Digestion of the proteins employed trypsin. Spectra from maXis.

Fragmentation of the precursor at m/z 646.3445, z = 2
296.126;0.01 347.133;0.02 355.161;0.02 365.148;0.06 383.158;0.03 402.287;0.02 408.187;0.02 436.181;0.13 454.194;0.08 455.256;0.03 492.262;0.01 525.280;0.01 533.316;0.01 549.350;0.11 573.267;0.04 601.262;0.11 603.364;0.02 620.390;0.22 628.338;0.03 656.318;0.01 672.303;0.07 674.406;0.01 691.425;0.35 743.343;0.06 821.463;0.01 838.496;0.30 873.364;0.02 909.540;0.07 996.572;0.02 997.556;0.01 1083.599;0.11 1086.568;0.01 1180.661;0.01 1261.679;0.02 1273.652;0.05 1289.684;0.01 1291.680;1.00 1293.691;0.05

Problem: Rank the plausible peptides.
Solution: (pyro)-QPSSAFAAFVKR
Match probability: 99%

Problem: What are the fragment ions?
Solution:
- 402.287: y3
- 549.350: y4
- 620.390: y5
- 691.425: y6
- 838.496: y7
- 909.540: y8
- 996.572: y9
- 1083.599: y10
- 1180.661: y11
- 296.126: b3
- 383.158: b4
- 454.194: b5
- 601.262: b6
- 672.303: b7
- 743.343: b8
- 603.364: y5-NH3
- 674.406: y6-NH3
- 821.463: y7-NH3
- 365.148: b4-H2O
- 436.181: b5-H2O
- 873.364: b9-NH3
- 355.161: a4
- 573.267: a6
- 1291.680: precursor

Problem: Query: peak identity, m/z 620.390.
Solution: m/z: 620.390 | Ion: y5 | Description: the last 5 residues (AFVKR), charge 1+

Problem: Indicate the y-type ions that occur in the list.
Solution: y3, y4, y5, y6, y7, y8, y9, y10 and y11.

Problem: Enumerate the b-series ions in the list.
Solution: b3, b4, b5, b6, b7 and b8.